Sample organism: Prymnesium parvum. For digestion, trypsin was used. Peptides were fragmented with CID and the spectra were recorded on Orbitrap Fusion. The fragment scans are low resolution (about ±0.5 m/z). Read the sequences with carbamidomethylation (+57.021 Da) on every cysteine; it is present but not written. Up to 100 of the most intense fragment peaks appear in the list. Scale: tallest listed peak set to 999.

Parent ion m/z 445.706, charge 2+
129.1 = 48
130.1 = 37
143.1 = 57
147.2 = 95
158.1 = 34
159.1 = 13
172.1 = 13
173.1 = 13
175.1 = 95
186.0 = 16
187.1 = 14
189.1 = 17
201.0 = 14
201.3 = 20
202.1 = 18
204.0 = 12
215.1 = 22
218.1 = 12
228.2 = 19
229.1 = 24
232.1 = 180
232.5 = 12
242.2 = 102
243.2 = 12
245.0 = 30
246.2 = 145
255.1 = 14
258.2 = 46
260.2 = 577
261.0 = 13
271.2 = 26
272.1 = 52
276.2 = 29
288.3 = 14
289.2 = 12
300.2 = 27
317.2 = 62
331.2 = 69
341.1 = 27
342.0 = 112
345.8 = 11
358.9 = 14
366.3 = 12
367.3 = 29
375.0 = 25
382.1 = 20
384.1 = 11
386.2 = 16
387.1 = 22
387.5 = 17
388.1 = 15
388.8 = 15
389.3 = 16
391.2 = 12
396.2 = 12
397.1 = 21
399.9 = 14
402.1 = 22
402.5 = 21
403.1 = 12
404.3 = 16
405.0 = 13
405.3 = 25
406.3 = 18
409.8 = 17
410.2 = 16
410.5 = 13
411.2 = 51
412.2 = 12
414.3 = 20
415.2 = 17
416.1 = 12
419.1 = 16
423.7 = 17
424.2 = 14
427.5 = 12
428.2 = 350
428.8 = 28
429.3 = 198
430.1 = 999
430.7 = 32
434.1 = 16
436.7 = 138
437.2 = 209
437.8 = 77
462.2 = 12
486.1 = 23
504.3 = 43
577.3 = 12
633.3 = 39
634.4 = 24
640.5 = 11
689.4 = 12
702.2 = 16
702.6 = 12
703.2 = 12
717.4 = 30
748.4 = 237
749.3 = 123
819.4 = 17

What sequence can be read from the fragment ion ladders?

Precursor (2+) at m/z 445.706: neutral mass 889.397 Da.

Stepping through the y ions from the C-terminus, beginning from water plus a proton (19.018):
y1 147.2: +128.2 = K/Q
y2 276.2: +129.0 = E
y3 405.3: +129.1 = E
y4 504.3: +99.0 = V
y5 633.3: +129.0 = E
y6 748.4: +115.1 = D
Interval from the last y ion to the full peptide (MH+): 142.0 = a gap consistent with A + A

From a start of one proton (1.007), the b ions read from the N-terminal end:
b2 143.1: +142.1 = a gap consistent with A + A
b4 387.1: +244.0 = a gap that may be D + E, or F + P, or L/I + M, or M(+15.99) + P (this step gives no order)

These singly charged ions give only part of the sequence: [142.1 Da]DEVEE(K/Q).

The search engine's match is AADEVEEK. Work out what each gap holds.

- AA: calculated 142.074, observed 142.1
The peptide's calculated mass is 889.403 Da.

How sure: 99%
Ions assigned: y1-H2O+ = 129.1, b2+ = 143.1, y1+ = 147.2, y2+ = 276.2, y5++ = 317.2, b4+ = 387.1, y3+ = 405.3, p-H2O++ = 436.7, y4+ = 504.3, y5+ = 633.3, y6+ = 748.4, y6+ isotope = 749.3